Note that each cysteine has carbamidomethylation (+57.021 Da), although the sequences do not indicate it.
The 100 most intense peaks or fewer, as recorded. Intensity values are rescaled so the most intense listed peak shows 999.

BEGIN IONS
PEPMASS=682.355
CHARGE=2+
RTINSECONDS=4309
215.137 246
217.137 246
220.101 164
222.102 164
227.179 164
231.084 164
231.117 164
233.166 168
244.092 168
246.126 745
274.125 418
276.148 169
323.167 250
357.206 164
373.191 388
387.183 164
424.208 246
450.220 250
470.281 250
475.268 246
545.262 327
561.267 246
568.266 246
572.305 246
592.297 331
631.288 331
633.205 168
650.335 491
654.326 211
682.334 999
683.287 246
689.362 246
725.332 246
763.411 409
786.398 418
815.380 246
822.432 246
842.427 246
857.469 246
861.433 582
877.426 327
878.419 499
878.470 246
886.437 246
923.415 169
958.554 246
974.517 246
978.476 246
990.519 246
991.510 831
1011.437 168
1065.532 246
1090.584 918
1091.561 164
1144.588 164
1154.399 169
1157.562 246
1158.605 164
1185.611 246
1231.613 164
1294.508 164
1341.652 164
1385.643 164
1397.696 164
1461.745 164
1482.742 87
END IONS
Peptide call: CLVIDIQAFER
Conf.: firm
Modified residues: only the fixed ones | Backbone bonds with an ion: 5 of 10 | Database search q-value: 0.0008 | Neutral mass: 1362.695 Da | Stretches of unproven order: C1-L2, Q7-R11
Identified fragments:
650.335 → y5
763.411 → y6
878.419 → y7
991.510 → y8
1090.584 → y9
274.125 → b2
373.191 → b3
246.126 → a2

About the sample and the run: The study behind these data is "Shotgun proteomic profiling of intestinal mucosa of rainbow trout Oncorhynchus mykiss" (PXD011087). Species sampled: Oncorhynchus mykiss. The peptides result from digestion with trypsin. Mass spectrometer: TripleTOF 5600.